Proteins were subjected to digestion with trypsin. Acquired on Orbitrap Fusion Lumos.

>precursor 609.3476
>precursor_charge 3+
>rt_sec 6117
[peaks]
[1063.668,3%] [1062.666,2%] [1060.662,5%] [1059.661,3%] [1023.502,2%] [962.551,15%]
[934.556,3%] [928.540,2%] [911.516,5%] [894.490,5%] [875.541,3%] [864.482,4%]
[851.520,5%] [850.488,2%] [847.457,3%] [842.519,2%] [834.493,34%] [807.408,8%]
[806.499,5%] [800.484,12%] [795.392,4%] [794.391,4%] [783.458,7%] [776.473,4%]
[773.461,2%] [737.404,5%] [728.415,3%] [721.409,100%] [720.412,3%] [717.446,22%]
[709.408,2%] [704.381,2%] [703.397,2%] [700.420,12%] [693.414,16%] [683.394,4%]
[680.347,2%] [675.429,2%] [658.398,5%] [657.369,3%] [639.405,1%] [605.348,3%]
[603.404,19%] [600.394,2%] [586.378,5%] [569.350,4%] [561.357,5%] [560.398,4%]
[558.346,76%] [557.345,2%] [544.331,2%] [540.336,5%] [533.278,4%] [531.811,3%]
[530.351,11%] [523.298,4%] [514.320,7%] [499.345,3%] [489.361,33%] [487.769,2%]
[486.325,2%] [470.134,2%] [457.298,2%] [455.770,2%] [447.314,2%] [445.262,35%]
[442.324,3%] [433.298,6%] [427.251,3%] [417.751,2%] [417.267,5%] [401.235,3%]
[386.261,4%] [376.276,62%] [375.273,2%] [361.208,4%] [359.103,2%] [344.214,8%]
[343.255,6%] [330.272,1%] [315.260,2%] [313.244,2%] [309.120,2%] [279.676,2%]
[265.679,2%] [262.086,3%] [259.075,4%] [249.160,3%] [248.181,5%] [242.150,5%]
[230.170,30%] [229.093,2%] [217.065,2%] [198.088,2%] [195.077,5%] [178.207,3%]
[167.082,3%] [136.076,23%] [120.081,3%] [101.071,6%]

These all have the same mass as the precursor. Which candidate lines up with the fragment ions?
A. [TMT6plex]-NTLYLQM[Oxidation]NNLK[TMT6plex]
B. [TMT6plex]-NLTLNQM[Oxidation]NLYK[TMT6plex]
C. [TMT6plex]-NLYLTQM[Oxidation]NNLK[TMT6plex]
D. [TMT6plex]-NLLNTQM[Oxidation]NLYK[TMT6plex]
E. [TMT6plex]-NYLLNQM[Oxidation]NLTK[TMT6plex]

Answer: A ([TMT6plex]-NTLYLQM[Oxidation]NNLK[TMT6plex]). Matched b and y ions stand at 11 for A, 4 for B, 9 for C, 3 for D and 2 for E.

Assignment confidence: confident
Labelled peaks: 101.071: Imm-Q; 136.076: Imm-Y; 229.093: internal NN; 230.170: tag ion; 242.150: internal LQ; 262.086: internal M[Oxidation]N; 344.214: b1+; 376.276: y1+; 417.267: a2+; 427.251: b2-H2O+; 445.262: b2+; 489.361: y2+; 530.351: a3+; 540.336: b3-H2O+; 558.346: b3+; 586.378: y3-NH3+; 603.404: y3+; 693.414: a4+; 700.420: y4-NH3+; 703.397: b4-H2O+; 704.381: b4-NH3+; 717.446: y4+; 721.409: b4+; 800.484: y5-CH4SO+; 806.499: a5+; 834.493: b5+; 847.457: y5-NH3+; 864.482: y5+; 928.540: y6-CH4SO+; 934.556: a6+; 962.551: b6+
Likely interfering peptide: [TMT6plex]-TSDFNLDQLQGK[TMT6plex] (3+, m/z 608.67): 433.298: y2+; 533.278: b3+; 561.357: y3+; 680.347: b4+; 794.391: b5+